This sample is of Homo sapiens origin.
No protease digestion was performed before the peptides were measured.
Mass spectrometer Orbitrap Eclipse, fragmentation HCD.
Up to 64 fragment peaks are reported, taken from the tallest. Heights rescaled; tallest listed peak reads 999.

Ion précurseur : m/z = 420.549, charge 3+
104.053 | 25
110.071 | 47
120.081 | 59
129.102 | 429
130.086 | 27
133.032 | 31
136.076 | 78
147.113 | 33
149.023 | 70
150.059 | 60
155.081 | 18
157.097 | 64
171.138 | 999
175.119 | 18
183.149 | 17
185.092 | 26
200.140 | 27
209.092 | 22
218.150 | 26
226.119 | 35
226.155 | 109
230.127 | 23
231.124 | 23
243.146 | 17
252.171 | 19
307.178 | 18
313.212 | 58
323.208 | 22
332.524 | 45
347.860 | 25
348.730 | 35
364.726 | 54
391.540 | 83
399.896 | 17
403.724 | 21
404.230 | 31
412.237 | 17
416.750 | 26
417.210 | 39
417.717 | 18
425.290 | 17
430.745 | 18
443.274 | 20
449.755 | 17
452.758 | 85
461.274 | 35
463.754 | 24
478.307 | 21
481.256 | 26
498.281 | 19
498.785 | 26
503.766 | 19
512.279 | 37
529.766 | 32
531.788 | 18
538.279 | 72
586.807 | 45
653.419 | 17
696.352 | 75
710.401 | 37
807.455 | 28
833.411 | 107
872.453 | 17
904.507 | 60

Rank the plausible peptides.
SPNKHNRLYM 99%

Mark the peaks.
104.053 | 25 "imm(M)"
110.071 | 47 "imm(H)"
120.081 | 59 "n/a"
129.102 | 429 "n/a"
130.086 | 27 "n/a"
133.032 | 31 "n/a"
136.076 | 78 "imm(Y)"
147.113 | 33 "n/a"
149.023 | 70 "n/a"
150.059 | 60 "y1"
155.081 | 18 "n/a"
157.097 | 64 "a2"
171.138 | 999 "n/a"
175.119 | 18 "n/a"
183.149 | 17 "n/a"
185.092 | 26 "b2"
200.140 | 27 "n/a"
209.092 | 22 "n/a"
218.150 | 26 "n/a"
226.119 | 35 "n/a"
226.155 | 109 "n/a"
230.127 | 23 "n/a"
231.124 | 23 "n/a"
243.146 | 17 "n/a"
252.171 | 19 "n/a"
307.178 | 18 "n/a"
313.212 | 58 "n/a"
323.208 | 22 "n/a"
332.524 | 45 "n/a"
347.860 | 25 "n/a"
348.730 | 35 "n/a"
364.726 | 54 "n/a"
391.540 | 83 "y9³⁺"
399.896 | 17 "n/a"
403.724 | 21 "n/a"
404.230 | 31 "n/a"
412.237 | 17 "n/a"
416.750 | 26 "n/a"
417.210 | 39 "y6²⁺"
417.717 | 18 "b7²⁺"
425.290 | 17 "n/a"
430.745 | 18 "n/a"
443.274 | 20 "n/a"
449.755 | 17 "n/a"
452.758 | 85 "n/a"
461.274 | 35 "n/a"
463.754 | 24 "n/a"
478.307 | 21 "n/a"
481.256 | 26 "y7²⁺"
498.281 | 19 "n/a"
498.785 | 26 "n/a"
503.766 | 19 "n/a"
512.279 | 37 "n/a"
529.766 | 32 "y8-NH3²⁺"
531.788 | 18 "n/a"
538.279 | 72 "y8²⁺"
586.807 | 45 "y9²⁺"
653.419 | 17 "n/a"
696.352 | 75 "y5"
710.401 | 37 "n/a"
807.455 | 28 "n/a"
833.411 | 107 "y6"
872.453 | 17 "n/a"
904.507 | 60 "n/a"